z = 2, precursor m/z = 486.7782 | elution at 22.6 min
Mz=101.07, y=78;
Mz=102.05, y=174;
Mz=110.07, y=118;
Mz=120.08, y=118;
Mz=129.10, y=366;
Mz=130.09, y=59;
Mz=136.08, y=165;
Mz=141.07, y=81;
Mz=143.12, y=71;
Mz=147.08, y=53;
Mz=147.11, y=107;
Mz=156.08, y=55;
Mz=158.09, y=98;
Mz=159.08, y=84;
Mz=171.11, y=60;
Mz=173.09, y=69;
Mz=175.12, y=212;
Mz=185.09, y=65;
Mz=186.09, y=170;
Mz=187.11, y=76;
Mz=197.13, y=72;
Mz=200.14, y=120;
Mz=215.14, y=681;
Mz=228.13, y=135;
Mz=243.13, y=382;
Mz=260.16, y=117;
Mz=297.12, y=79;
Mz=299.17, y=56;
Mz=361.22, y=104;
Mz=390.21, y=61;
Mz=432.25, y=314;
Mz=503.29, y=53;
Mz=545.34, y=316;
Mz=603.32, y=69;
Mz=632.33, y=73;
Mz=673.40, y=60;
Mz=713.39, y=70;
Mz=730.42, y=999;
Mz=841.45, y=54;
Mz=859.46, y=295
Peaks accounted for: {"y1": 175.12, "y3": 361.22, "y4": 432.25, "y5": 545.34, "y6": 673.40, "y7": 730.42, "y8": 859.46, "b2": 243.13, "y1-NH3": 158.09, "y7-NH3": 713.39, "y8-H2O": 841.45, "a2": 215.14, "int AS-H2O": 141.07, "int AS": 159.08, "int GQ": 186.09, "int SV": 187.11, "int GQL": 299.17, "imm(Q)": 101.07, "imm(E)": 102.05}
Best match: LEGQLASVR (prob. 0.99)
Mods: none
Elemental formula: C41H73N13O14
Precursor mass error: +1.9 ppm
Bond coverage: 7 of 8
Precursor neutral mass: 971.542 Da
Peptide ends: one end was not made by the enzyme
Order taken from the database: S7-V8

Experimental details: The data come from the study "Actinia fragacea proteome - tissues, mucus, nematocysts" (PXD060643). The sample under study is from Actinia fragacea. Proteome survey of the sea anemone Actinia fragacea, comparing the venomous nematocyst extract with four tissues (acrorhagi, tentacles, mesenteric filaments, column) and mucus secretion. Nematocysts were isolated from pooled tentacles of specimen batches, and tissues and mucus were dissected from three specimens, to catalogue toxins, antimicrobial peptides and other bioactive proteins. Experimental condition: extract: SDT buffer protein extract, trypsin digest. Cleaved with trypsin. The measurements were made on Q Exactive HF.